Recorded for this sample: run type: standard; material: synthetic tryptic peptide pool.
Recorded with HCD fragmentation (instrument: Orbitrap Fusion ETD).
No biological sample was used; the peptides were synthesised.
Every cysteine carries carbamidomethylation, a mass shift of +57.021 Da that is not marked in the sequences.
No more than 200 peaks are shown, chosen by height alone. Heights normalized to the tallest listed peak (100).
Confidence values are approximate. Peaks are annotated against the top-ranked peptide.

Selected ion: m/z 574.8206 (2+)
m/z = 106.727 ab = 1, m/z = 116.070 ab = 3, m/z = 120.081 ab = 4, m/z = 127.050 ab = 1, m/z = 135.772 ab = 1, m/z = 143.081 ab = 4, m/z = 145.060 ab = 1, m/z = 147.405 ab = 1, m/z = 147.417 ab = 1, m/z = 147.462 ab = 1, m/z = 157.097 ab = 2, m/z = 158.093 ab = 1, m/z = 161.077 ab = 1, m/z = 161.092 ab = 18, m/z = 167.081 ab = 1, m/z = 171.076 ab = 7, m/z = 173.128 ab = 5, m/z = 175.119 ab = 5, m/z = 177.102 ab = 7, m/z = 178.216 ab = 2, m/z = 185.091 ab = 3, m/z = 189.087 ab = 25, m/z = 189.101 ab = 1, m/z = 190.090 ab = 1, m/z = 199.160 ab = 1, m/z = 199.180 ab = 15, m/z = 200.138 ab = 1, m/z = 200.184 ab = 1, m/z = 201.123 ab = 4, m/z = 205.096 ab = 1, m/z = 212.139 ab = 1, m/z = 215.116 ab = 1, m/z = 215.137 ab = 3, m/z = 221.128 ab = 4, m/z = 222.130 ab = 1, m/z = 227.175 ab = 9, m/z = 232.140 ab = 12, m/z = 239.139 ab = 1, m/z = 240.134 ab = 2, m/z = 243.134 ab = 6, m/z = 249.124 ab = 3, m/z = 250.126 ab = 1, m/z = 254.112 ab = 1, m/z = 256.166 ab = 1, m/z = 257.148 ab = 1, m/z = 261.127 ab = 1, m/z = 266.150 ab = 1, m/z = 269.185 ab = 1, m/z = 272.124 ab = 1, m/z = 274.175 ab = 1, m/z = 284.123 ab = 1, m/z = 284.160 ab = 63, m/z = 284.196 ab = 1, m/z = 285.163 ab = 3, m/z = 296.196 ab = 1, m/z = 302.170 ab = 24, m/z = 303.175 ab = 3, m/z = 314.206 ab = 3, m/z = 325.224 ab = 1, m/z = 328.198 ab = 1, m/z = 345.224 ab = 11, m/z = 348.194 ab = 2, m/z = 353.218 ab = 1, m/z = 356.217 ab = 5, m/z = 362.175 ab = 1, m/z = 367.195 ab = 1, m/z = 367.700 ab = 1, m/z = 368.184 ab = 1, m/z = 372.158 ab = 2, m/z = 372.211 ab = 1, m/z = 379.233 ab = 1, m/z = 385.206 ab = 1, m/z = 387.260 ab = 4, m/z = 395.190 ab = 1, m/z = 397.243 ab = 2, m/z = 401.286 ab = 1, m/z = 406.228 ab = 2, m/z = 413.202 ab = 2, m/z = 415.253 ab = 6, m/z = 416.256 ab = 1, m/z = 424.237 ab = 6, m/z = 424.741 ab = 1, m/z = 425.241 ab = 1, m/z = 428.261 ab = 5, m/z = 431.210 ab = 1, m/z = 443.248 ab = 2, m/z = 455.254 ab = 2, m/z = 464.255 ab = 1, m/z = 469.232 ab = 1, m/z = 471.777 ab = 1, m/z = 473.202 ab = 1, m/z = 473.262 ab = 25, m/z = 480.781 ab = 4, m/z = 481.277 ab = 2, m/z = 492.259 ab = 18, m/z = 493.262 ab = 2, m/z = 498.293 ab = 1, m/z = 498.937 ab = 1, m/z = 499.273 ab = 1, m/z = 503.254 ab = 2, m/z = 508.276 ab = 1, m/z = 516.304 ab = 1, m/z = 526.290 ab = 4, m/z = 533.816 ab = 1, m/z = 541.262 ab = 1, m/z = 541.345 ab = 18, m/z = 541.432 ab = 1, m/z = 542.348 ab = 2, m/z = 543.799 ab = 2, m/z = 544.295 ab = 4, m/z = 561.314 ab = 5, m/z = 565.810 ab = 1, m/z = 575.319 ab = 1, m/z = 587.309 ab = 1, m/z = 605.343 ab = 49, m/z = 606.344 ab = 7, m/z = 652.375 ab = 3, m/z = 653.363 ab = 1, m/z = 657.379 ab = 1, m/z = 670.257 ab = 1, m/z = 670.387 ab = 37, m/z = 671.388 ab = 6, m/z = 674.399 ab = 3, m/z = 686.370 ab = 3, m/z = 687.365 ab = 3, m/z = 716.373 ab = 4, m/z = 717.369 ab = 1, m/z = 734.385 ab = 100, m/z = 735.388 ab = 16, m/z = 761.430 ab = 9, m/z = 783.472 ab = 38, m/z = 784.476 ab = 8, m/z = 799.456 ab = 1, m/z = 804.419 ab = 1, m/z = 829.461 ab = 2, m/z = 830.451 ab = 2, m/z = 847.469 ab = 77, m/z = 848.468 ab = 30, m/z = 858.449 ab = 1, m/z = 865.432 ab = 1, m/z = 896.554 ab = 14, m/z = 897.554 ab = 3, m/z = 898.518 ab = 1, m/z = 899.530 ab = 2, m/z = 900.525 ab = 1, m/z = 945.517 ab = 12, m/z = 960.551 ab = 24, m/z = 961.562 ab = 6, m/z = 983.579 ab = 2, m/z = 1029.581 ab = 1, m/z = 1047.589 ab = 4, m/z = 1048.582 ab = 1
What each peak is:
| m/z | ion |
|---|---|
| 175.12 | y1 +R |
| 232.14 | y2 +G |
| 345.22 | y3 +I |
| 492.26 | y4 +M(+15.99) |
| 605.34 | y5 +L |
| 734.39 | y6 +E |
| 847.47 | y7 +L |
| 424.24 | y7++ |
| 960.55 | y8 +L |
| 480.78 | y8++ |
| 1047.59 | y9 +S |
| 189.09 | b2 +TS |
| 302.17 | b3 +L |
| 415.25 | b4 +L |
| 544.30 | b5 +E |
| 657.38 | b6 +L |
| 804.42 | b7 +M(+15.99) |
| 158.09 | y1-NH3 |
| 215.12 | y2-NH3 |
| 328.20 | y3-NH3 |
| 428.26 | y4-CH4SO |
| 541.35 | y5-CH4SO |
| 670.39 | y6-CH4SO |
| 716.37 | y6-H2O |
| 783.47 | y7-CH4SO |
| 829.46 | y7-H2O |
| 896.55 | y8-CH4SO |
| 471.78 | y8-H2O++ |
| 983.58 | y9-CH4SO |
| 1029.58 | y9-H2O |
| 171.08 | b2-H2O |
| 284.16 | b3-H2O |
| 397.24 | b4-H2O |
| 526.29 | b5-H2O |
| 161.09 | a2 |
| 274.18 | a3 |
| 387.26 | a4 |
| 516.30 | a5 |
| 565.81 | prec-H2O++ |
| 173.13 | int. SL-CO |
| 199.18 | int. LL-CO |
| 201.12 | int. SL |
| 215.14 | int. LE-CO |
| 227.18 | int. LL |
| 243.13 | int. LE |
| 261.13 | int. LM(+15.99) |
| 296.20 | int. SLL-H2O |
| 314.21 | int. SLL |
| 356.22 | int. LLE |
| 443.25 | int. SLLE |
| 503.25 | int. LELM(+15.99) |
| 190.09 | b2 isotope |
| 200.18 | int. LL-CO isotope |
| 285.16 | b3-H2O isotope |
| 303.18 | b3 isotope |
| 416.26 | b4 isotope |
| 424.74 | y7++ isotope |
| 425.24 | y7++ 2nd isotope |
| 481.28 | y8++ isotope |
| 493.26 | y4 isotope |
| 542.35 | y5-CH4SO isotope |
| 606.34 | y5 isotope |
| 671.39 | y6-CH4SO isotope |
| 717.37 | y6-H2O isotope |
| 735.39 | y6 isotope |
| 784.48 | y7-CH4SO isotope |
| 830.45 | y7-H2O isotope |
| 848.47 | y7 isotope |
| 897.55 | y8-CH4SO isotope |
| 961.56 | y8 isotope |
| 1048.58 | y9 isotope |
Rank 1: TSLLELM(+15.99)IGR
Certainty: 99%
Monoisotopic mass: 1147.6271 Da
Error: -0.4 ppm
Matched intensity: 83%
Measured neutral mass: 1147.627 Da
Order not fixed by the main ion series: none